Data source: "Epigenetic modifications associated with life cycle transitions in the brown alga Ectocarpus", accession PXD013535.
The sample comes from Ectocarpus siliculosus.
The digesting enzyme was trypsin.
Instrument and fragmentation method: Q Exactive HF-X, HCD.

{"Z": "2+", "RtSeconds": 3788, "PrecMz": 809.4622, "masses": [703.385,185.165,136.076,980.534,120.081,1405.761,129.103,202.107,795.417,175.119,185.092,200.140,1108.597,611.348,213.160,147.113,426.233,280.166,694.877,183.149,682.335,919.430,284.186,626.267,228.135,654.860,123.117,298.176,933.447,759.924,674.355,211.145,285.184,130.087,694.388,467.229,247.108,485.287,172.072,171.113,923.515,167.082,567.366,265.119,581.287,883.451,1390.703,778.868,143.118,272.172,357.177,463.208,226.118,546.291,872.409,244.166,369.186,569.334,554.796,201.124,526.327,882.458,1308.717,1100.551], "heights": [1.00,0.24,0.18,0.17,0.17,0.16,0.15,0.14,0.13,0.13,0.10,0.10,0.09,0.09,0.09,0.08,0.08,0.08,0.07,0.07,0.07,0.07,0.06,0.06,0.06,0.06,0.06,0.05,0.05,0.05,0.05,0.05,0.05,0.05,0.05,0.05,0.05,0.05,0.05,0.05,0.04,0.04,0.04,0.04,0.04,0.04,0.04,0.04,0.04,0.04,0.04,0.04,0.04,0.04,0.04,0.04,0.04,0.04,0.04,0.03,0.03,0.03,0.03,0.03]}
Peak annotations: y1 (175.12), y5 (581.29), y6 (682.34), y7 (795.42), y8 (923.52), y9 (980.53), y10 (1108.60), y10++ (554.80), y11++ (611.35), y12 (1308.72), y12++ (654.86), y13 (1405.76), y13++ (703.39), y14++ (759.92), b2 (213.16), y10-NH3++ (546.29), y13-H2O++ (694.39), y13-NH3++ (694.88), a2 (185.17), int(PS-H2O) (167.08), int(IP-CO) (183.15), int(PS) (185.09), int(SL) (201.12), int(IP) (211.15), int(IPS-H2O) (280.17), int(IPS) (298.18), int(PSLQ) (426.23), imm(F) (120.08)
Top hit: VIPSLQGKLTGMAFR
Posterior probability: 0.99
Also possible: none found
Mods: none | Theoretical neutral mass: 1616.9072 Da | Precursor mass error: +1.6 ppm | Intensity explained: 62% | Cleavages seen: 11 of 14 | Protein match: Glyceraldehyde-3-phosphate dehydrogenase (GAP, D7FSU9) | Residues: 262-276 | Protein's organism: Ectocarpus siliculosus | Precursor neutral mass: 1616.910 Da | Residues the ladder does not order: G11-F14